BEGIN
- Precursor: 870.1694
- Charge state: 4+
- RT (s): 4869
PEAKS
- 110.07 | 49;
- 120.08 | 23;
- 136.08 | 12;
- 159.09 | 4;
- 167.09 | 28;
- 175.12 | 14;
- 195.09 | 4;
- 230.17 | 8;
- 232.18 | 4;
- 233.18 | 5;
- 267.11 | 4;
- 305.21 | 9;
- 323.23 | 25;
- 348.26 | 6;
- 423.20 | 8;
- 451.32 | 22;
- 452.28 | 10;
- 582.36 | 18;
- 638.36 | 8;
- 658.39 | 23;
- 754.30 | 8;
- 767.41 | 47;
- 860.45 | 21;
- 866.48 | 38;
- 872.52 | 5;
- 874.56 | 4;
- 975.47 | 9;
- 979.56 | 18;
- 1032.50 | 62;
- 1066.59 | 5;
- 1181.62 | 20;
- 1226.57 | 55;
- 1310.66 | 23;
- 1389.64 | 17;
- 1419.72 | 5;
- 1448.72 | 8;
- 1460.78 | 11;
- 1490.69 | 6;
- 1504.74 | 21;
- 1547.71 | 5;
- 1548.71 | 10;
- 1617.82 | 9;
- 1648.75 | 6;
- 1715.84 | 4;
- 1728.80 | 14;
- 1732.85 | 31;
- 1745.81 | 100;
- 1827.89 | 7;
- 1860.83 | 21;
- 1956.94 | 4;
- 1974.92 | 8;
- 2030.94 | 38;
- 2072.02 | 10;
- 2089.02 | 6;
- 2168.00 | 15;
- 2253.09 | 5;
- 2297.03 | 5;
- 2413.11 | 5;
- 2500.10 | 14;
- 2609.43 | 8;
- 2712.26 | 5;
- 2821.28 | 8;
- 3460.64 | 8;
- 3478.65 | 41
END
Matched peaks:
175.12 → y(1)
658.39 → y(5)
860.45 → y(7)
975.47 → y(8)
1032.50 → y(9)
1226.57 → y(10)
1389.64 → y(11)
1490.69 → y(12)
1547.71 → y(13)
1648.75 → y(14)
1745.81 → y(15)
1860.83 → y(16)
2030.94 → y(18)
2168.00 → y(19)
2297.03 → y(20)
452.28 → b(1)
638.36 → b(2)
767.41 → b(3)
866.48 → b(4)
979.56 → b(5)
1066.59 → b(6)
1181.62 → b(7)
1310.66 → b(8)
1504.74 → b(10)
1617.82 → b(11)
1732.85 → b(12)
2089.02 → b(16)
1728.80 → y(15)-NH3
167.09 → int(HG-CO)
195.09 → int(HG)
267.11 → int(EH)
423.20 → int(HGID)
110.07 → immonium H
120.08 → immonium F
136.08 → immonium Y
159.09 → immonium W
305.21 → tag ion
1548.71 → y(13) M+1
Candidate: (+304.21)-FWEVISDEHGIDPTGTYH(+57.02)GDSDLQLER, probability 90%
Formula: C147[13C]7H226N38[15N]2O52; Calculated monoisotopic mass: 3476.6445 Da; Precursor error: +1.1 ppm; Matched intensity: 76%; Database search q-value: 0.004; Precursor neutral mass: 3476.648 Da

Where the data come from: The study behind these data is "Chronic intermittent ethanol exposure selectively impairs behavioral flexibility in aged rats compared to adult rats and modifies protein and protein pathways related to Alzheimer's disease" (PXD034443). The biological material was derived from Rattus norvegicus. Sample conditions: material: hippocampus; time: aged (70 weeks old at start); tmt mix: ethanol gavage and water gavage rats; fraction: 19. Enzymatic digestion was performed using trypsin. The experiment used Q Exactive HF as its mass spectrometer.